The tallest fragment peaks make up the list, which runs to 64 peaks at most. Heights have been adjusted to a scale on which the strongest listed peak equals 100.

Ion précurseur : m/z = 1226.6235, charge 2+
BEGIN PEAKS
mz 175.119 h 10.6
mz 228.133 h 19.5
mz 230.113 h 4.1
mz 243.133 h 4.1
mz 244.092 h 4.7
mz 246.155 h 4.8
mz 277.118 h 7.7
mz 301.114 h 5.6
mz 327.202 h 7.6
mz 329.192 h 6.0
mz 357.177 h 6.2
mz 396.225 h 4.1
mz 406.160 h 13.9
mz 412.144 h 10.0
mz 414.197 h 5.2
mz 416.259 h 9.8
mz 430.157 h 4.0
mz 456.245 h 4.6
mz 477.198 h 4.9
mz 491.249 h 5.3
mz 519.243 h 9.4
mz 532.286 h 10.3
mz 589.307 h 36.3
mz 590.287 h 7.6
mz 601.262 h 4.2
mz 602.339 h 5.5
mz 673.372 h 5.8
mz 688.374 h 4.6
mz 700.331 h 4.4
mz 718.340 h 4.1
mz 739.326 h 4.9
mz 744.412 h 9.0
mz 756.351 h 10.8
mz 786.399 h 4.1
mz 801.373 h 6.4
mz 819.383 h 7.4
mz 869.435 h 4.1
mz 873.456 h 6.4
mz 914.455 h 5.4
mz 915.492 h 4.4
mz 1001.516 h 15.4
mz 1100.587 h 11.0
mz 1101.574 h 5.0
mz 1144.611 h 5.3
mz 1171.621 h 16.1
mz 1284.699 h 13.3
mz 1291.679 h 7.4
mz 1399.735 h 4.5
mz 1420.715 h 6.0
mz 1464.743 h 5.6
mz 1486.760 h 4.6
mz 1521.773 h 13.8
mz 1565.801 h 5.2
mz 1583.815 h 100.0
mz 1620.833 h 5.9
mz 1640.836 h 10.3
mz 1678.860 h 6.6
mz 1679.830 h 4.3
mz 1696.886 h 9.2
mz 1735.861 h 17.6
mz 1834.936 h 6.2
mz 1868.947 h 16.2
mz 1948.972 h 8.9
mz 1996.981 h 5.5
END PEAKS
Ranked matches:
- INVEQD(+57.02)LPSDLAVQEAAWGLAR [very likely, 90%]
Modified residues: carbamidomethylation on D6 | Elemental formula: C107H170N30O36 | Calculated monoisotopic mass: 2451.2394 Da | Precursor error: -2.8 ppm | Intensity explained: 55% | Cleavages seen: 19 of 21 | Species: Phaeodactylum tricornutum
Ion assignments: {"1583.815": "y15", "228.133": "b2", "1868.947": "y17", "1171.621": "y11", "1001.516": "y9", "1284.699": "y12", "1100.587": "y10", "756.351": "b6", "175.119": "y1", "412.144": "int. EQD(+57.02)-H2O", "416.259": "y4", "1696.886": "y16", "744.412": "y7", "327.202": "b3", "873.456": "y8", "357.177": "int. VEQ", "673.372": "y6", "301.114": "int. QD(+57.02)", "602.339": "y5", "1565.801": "y15-H2O", "414.197": "int. QD(+57.02)L", "739.326": "b6-NH3", "246.155": "y2", "1486.760": "y14", "456.245": "b4", "1399.735": "y13", "869.435": "b7", "430.157": "int. EQD(+57.02)"}

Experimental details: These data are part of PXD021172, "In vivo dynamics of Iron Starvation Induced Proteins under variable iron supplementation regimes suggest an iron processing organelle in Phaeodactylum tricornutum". Origin (species): Phaeodactylum tricornutum. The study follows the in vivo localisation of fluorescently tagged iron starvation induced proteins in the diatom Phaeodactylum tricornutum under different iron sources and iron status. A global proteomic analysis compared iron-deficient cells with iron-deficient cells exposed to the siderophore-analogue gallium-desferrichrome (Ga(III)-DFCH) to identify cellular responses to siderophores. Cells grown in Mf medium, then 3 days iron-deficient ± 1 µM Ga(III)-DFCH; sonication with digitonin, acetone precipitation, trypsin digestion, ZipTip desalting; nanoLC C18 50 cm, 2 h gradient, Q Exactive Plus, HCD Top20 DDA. The sample: material: cells. Digested with trypsin. The experiment used Q Exactive Plus as its mass spectrometer.